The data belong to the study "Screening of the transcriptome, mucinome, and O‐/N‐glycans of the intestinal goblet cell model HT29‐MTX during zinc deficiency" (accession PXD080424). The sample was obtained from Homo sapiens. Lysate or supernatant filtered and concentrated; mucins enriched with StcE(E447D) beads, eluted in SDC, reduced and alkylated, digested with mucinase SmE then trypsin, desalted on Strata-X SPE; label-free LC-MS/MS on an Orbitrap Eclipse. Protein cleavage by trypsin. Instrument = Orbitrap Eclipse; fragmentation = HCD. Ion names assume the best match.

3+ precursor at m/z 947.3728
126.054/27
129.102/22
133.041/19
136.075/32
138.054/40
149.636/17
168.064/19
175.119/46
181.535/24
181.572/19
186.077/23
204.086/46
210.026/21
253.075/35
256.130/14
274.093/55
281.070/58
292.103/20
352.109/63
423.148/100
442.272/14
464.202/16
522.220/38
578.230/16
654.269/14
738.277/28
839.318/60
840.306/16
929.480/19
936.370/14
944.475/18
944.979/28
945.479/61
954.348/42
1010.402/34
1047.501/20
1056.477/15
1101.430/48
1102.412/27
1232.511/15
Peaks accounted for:
423.148,b4+
352.109,b3+
839.318,y6+
281.070,b2+
1101.430,y8+
175.119,y1+
954.348,y7+
522.220,b5+
253.075,a2+
136.075,imm. Y
738.277,y5+
464.202,y3+
578.230,y4+
Sequence: C(+39.99)HAAVKP(+15.99)GTYYSNC(+57.02)MFDTC(+57.02)NC(+57.02)ER (30%) / C(+39.99)HAAVKPGTYYSNC(+57.02)M(+15.99)FDTC(+57.02)NC(+57.02)ER (10%)
The peaks do not settle the modification site.
Neutral mass: 2839.097 Da